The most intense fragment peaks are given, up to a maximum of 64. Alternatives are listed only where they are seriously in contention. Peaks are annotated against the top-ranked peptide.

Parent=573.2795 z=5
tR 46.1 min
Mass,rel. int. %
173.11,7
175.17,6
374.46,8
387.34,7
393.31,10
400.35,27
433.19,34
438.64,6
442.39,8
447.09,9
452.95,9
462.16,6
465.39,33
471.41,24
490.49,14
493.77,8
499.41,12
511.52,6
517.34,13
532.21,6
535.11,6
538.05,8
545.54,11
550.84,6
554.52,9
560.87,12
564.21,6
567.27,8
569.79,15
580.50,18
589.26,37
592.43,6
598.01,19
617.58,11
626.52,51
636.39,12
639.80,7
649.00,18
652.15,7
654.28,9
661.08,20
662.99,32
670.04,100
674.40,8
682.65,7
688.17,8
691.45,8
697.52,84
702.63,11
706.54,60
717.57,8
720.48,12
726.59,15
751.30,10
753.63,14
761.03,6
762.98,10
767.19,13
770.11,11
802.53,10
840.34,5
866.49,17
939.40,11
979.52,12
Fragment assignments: {"670.04": "y12^2", "697.52": "b13-18^2", "706.54": "b13^2", "626.52": "y11^2", "589.26": "b11^2", "662.99": "b12^2", "400.35": "y3", "471.41": "b13^3", "598.01": "y10^2", "866.49": "y7", "726.59": "y13^2", "569.79": "prec-18^5", "490.49": "y8^2", "517.34": "b9^2", "499.41": "y4", "560.87": "b10^2", "636.39": "y5", "979.52": "y8", "770.11": "y14^2", "762.98": "b14^2", "452.95": "b8^2", "554.52": "y9^2", "654.28": "b6", "717.57": "y13-18^2", "761.03": "y14-18^2", "175.17": "y1"}
Best match: HGGMRDLHESGFSLSGSQIDDHVPKR (0.99)
Calculated mass: 2861.3627 Da
Error: -0.6 ppm
Intensity explained: 61%
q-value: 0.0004
From protein: Dihydropyrimidinase-related protein 5 isoform X1 (DPYSL5, A0ABM5F8S4)
Protein positions: 526-551
Taxon: Pogona vitticeps
Neutral mass: 2861.361 Da
Order not fixed by the main ion series: H1-D6, L7-H8, P24-K25

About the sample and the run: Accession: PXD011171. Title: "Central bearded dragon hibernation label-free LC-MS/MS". Sample from Pogona vitticeps. Protein cleavage by trypsin. Instrument = Orbitrap Fusion Lumos. Fragments were measured at unit resolution, so match them within 0.5 m/z.